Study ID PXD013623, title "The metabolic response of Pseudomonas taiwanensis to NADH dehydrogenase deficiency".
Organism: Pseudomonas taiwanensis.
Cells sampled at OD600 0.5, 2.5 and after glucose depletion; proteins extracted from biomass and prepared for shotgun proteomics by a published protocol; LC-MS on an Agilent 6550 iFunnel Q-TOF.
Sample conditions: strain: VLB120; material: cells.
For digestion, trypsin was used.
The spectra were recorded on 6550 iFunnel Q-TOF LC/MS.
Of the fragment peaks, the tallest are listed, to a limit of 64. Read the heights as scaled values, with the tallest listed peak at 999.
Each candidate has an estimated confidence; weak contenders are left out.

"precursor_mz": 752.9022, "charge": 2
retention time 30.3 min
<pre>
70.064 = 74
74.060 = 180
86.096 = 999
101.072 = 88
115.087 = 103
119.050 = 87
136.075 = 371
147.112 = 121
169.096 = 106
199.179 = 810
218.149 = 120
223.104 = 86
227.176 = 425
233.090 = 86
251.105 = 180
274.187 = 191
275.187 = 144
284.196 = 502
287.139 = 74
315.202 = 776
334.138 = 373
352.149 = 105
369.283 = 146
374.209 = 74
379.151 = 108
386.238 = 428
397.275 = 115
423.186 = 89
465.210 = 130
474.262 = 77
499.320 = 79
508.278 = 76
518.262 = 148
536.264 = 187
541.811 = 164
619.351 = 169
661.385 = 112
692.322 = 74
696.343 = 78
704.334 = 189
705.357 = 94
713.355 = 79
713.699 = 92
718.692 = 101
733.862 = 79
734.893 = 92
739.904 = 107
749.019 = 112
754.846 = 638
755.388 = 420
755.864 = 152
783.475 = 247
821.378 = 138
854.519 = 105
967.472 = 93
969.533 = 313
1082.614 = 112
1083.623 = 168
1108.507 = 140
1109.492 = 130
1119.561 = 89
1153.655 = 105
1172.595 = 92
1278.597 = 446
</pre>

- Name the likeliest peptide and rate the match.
  YSTALDAGQVLAPAK 0.99

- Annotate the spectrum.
  70.064,P immonium
74.060,T immonium
86.096,L/I immonium
101.072,Q immonium
136.075,Y immonium
147.112,y1
169.096,AP internal
218.149,y2
223.104,a2
233.090,b2-H2O
251.105,b2
315.202,y3
334.138,b3-H2O
352.149,b3
386.238,y4
423.186,b4
499.320,y5
508.278,a5
518.262,b5-H2O
536.264,b5
541.811,y11++
783.475,y8
969.533,y10
1082.614,y11
1119.561,b11
1153.655,y12
1172.595,b12-H2O
Probable co-eluting peptide: IIGIDATDAVAC[+57.0215]SAK, charge 2, m/z 752.88; its peaks: b2 227.176, b3 284.196, y4 465.210, y8 821.378, y13 1278.597